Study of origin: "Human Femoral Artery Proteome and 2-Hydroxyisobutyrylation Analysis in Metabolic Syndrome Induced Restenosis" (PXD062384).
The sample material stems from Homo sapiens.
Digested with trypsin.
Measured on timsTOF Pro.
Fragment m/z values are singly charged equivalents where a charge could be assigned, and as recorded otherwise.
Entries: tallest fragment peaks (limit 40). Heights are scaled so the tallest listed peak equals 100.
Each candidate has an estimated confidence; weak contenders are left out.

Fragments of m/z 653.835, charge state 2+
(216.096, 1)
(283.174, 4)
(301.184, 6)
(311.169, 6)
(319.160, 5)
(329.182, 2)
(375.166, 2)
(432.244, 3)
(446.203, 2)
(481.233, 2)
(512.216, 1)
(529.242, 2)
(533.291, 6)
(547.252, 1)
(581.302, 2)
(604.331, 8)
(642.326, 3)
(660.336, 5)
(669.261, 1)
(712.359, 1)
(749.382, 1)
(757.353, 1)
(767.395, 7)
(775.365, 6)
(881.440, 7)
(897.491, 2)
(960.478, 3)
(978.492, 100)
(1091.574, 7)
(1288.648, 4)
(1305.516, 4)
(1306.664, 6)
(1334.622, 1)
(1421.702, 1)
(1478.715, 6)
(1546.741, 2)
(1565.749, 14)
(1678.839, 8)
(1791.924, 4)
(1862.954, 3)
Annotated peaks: {"y3 +N(deam)GK": 319.160, "y4 +I": 432.244, "y5 +T": 533.291, "y6 +A": 604.331, "y7 +Y": 767.395, "y8 +N": 881.440, "y9 +P": 978.492, "y10 +L": 1091.574, "b3 +AGS": 216.096, "b4 +L": 329.182, "y7-18": 749.382, "y9-18": 960.478, "y9-17^2": 481.233, "y11-17^2": 581.302, "b4-18": 311.169, "b8-17": 757.353, "p": 1306.664, "internal-PNY": 375.166, "internal-PNYA": 446.203, "internal-PNYAT": 547.252, "internal-PNYATI": 660.336}
ID: AGSLPNYATIN(deam)GK (95%)
Mods: deamidation on N11 | Matched intensity: 71% | Cleavages seen: 8 of 12 | Source protein: Tensin-1 (TNS1, Q9HBL0) | Location: 1502-1514 | Organism: Homo sapiens | Precursor neutral mass: 1305.655 Da | Residues the ladder does not order: A1-S3, N11-K13